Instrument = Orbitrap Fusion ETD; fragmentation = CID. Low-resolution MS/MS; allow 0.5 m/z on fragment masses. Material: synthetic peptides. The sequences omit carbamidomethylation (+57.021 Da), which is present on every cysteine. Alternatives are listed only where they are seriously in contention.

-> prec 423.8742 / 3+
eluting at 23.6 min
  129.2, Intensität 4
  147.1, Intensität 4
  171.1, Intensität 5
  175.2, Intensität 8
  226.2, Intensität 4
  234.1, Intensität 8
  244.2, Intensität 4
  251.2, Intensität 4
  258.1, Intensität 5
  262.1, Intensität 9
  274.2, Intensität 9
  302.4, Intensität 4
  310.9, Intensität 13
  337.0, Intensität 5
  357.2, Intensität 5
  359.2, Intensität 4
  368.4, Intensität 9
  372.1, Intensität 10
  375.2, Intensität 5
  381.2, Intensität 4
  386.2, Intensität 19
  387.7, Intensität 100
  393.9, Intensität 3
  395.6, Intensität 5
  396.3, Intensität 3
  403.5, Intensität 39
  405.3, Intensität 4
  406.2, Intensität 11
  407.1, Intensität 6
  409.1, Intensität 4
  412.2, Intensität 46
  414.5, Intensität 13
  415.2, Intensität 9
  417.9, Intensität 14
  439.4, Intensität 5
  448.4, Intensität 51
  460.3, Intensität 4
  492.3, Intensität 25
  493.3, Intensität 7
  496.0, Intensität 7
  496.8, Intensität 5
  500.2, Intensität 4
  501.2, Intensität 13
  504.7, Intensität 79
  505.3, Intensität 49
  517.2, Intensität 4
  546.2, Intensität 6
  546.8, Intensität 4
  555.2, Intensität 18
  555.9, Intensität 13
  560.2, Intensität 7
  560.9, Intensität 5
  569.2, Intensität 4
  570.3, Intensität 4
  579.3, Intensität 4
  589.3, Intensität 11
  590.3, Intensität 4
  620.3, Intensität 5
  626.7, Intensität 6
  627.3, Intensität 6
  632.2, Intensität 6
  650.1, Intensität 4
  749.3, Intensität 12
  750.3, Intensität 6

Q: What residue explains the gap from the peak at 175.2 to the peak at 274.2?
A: A residue mass of 99.1, that of valine (V), matches the observed gap of 99.0.

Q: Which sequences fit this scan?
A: CTICDKAFVR
Assignment confidence: 99%

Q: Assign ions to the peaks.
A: y1 = 175.2 | a2 = 234.1 | b2 = 262.1 | y2 = 274.2 | y5++ = 310.9 | b3-H2O = 357.2 | y6++ = 368.4 | b3 = 375.2 | precursor-H2O+++ = 417.9 | y7++ = 448.4 | y4 = 492.3 | y4 13C = 493.3 | y8++ = 504.7 | b4-H2O = 517.2 | y9++ = 555.2 | y5 = 620.3 | b5 = 650.1

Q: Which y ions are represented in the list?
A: y1, y2, y4, y5, y6, y7, y8 and y9.

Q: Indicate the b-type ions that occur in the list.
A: b2, b3 and b5.

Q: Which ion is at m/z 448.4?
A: The ion y7++ gives the peak at m/z 448.4; it corresponds to the last 7 residues (CDKAFVR), charge 2+.